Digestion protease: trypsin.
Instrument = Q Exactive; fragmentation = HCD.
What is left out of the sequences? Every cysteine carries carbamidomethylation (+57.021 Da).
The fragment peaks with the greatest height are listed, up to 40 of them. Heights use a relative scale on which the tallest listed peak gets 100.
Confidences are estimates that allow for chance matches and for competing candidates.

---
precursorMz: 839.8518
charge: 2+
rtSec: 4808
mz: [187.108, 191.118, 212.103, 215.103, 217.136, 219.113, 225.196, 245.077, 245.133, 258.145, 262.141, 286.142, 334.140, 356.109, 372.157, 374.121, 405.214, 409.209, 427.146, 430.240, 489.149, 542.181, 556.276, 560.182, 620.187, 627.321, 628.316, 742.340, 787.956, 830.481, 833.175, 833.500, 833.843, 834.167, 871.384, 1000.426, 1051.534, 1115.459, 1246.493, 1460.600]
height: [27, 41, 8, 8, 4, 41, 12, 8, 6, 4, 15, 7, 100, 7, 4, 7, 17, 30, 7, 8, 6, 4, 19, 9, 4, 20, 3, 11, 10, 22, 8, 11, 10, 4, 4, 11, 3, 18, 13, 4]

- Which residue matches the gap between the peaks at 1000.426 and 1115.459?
  A difference of 115.033 is observed; it matches aspartate (D), residue mass 115.027.

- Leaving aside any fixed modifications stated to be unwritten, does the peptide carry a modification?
  The answer is no.

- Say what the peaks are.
  y2 +DK = 262.141, y3 +F = 409.209, y4 +F = 556.276, y5 +A = 627.321, y6 +D = 742.340, y7 +E = 871.384, y8 +E = 1000.426, y9 +D = 1115.459, y10 +M = 1246.493, y12 +DV = 1460.600, b2 +FA = 219.113, b3 +D = 334.140, a2 = 191.118, int(DV-CO) = 187.108, int(DV) = 215.103, int(DE) = 245.077, int(ADV) = 286.142, int(DEE-H2O) = 356.109, int(DEE) = 374.121, int(DEED) = 489.149

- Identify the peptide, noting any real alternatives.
  FADVMDEEDAFFDK (confidence 99%)

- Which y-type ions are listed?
  y2, y3, y4, y5, y6, y7, y8, y9, y10 and y12.